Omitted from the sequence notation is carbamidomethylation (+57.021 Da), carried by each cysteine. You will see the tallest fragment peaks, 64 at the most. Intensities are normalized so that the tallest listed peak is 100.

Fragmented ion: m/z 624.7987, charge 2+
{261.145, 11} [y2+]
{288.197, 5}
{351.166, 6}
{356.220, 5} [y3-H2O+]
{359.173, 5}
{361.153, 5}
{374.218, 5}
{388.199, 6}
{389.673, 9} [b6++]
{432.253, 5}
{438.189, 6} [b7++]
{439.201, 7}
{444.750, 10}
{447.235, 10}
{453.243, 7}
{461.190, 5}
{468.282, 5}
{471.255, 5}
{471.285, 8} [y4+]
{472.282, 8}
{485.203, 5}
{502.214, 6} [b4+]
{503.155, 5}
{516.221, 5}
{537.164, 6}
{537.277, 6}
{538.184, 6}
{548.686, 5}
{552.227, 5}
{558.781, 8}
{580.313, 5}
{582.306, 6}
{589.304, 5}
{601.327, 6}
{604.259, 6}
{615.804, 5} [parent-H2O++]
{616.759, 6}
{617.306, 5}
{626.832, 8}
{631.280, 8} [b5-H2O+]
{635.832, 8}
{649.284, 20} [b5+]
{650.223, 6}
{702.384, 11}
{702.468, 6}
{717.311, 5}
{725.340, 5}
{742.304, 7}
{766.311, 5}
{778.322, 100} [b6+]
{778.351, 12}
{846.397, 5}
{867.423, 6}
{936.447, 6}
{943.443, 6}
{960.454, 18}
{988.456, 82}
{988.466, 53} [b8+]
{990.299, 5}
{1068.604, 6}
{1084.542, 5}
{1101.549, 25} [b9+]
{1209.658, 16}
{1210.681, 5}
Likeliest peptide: KEEDFEPLIE (very high)
Formula: C56H85N11O21 | Precursor mass error: -7.4 ppm | Intensity explained: 38% | Bond coverage: 6 of 9 | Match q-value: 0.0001 | Protein: Protein FlaF (flaF, P21295) | Organism: Caulobacter vibrioides | Measured neutral mass: 1247.583 Da | Specificity: one end was not made by the enzyme

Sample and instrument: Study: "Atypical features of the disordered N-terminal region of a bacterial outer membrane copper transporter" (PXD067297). Organism of origin: Caulobacter vibrioides NA1000. The sample: strain: NA1000; medium: PYE. Cleaved with trypsin. MS/MS acquired on timsTOF Pro.